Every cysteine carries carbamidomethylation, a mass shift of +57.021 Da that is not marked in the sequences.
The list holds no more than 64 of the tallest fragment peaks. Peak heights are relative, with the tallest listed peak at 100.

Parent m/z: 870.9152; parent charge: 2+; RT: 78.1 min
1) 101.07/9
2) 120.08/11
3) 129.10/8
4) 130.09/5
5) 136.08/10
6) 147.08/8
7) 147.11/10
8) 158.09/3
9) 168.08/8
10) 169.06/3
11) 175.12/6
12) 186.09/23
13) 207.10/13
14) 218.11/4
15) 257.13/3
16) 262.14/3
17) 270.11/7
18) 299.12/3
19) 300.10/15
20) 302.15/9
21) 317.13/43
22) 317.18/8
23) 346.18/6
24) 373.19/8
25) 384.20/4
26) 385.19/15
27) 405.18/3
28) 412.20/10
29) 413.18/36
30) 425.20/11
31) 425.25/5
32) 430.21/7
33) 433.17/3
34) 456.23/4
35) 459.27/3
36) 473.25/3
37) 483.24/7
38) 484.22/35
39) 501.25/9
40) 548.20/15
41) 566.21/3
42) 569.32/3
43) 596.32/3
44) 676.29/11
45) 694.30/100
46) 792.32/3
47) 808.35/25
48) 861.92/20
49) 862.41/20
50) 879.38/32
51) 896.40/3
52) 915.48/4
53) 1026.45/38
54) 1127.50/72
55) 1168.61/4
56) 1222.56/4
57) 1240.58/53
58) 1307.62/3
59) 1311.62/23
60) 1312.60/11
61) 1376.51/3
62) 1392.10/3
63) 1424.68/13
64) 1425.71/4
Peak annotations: y1 (147.11); y2 (262.14); y3 (425.20); y6 (694.30); y7 (808.35); y8 (879.38); y9 (1026.45); y10 (1127.50); y11 (1240.58); y12 (1311.62); b2 (186.09); b3 (317.13); b4 (430.21); b5 (501.25); y1-H2O (129.10); y1-NH3 (130.09); y6-H2O (676.29); b2-H2O (168.08); b2-NH3 (169.06); b3-H2O (299.12); b3-NH3 (300.10); b4-H2O (412.20); b4-NH3 (413.18); b5-H2O (483.24); b5-NH3 (484.22); b6-H2O (596.32); b9-H2O (915.48); a1 (101.07); a2 (158.09); a5 (473.25); int. PGD (270.11); int. GML (302.15); int. GMLA (373.19); int. PGDY (433.17); int. PGDYD (548.20); imm. F (120.08); imm. Y (136.08)
Sequence: QGMLALTFANPGDYDK - 0.99
Formula: C77H117N19O25S
Precursor mass error: -1.7 ppm
Share of listed intensity explained: 79%
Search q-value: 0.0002
Organism: Drosophila melanogaster
Neutral mass: 1739.816 Da
Residues the ladder does not order: Q1-G2, P11-D13

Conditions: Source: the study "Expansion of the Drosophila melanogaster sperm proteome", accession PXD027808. The sample derives from Drosophila melanogaster. Conditions of this sample: strain: w1118; material: sperm from seminal vesicles; time: 7 days old; medium: cornmeal medium. Protease used: trypsin. Instrument: Q Exactive.